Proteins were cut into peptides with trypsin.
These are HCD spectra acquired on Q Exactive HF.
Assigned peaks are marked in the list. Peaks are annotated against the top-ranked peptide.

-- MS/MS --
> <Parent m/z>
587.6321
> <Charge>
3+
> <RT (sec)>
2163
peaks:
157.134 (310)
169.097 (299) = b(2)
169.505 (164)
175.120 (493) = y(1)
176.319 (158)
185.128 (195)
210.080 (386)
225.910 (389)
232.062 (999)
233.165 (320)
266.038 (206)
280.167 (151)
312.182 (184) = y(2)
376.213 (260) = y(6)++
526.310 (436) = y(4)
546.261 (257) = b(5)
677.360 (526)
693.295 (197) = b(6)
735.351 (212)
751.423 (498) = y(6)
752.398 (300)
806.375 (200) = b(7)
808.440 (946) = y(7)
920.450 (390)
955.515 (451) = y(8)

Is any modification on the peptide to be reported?
Yes. Modification entry: oxidation on M6.

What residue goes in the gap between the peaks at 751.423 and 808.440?
Peak-to-peak difference 57.017; matches glycine (G), residue mass 57.021.

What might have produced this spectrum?
APYVDM(ox)IFGPQTLHR
Chance of being right: 99%
Alternatives: none